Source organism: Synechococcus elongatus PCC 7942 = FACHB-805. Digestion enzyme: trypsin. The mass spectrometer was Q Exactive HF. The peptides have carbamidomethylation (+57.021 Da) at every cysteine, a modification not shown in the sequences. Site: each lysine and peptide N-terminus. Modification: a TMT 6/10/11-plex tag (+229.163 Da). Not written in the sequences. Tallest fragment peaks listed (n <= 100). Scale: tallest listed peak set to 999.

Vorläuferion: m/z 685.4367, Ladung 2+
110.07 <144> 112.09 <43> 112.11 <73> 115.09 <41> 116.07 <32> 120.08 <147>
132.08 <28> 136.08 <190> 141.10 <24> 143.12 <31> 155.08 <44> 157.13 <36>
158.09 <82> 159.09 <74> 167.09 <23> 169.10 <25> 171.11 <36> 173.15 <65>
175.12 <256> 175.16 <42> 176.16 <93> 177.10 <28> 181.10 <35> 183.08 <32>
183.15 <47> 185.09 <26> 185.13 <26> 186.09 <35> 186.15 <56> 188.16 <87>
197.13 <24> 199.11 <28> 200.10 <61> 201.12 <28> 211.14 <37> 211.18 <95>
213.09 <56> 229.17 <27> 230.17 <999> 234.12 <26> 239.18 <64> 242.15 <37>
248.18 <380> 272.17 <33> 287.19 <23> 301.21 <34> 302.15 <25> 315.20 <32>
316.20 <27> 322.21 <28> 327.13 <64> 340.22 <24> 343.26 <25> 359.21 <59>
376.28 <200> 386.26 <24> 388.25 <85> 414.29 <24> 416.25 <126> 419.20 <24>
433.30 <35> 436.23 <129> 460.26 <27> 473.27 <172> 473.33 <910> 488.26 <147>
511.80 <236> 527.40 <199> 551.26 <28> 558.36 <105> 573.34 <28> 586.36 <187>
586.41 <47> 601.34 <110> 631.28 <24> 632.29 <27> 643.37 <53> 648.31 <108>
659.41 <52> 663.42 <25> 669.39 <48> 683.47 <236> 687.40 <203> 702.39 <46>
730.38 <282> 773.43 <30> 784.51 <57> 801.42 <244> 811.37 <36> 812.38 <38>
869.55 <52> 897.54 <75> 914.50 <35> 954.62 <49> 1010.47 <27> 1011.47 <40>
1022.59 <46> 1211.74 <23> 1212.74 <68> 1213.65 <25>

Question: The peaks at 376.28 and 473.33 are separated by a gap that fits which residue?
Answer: Difference 97.05, in line with proline (P) (residue mass 97.05).

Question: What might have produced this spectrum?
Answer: WGLTPLPK [99%]

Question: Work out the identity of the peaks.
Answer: 376.28 = y1, 473.33 = y2, 586.41 = y3, 683.47 = y4, 784.51 = y5, 954.62 = y7, 416.25 = b1, 473.27 = b2, 586.36 = b3, 687.40 = b4, 897.54 = b6, 669.39 = b4-18, 388.25 = a1, 558.36 = a3, 659.41 = a4, 869.55 = a6, 159.09 = imm(W), 230.17 = tag ion
Apparently also in the isolation window: EELEALQAQYPDNFR (3+), giving 175.12 = y1, 436.23 = y3, 488.26 = b2, 551.26 = y4, 601.34 = b3, 648.31 = y5, 730.38 = b4, 801.42 = b5, 811.37 = y6, 914.50 = b6, 1010.47 = y8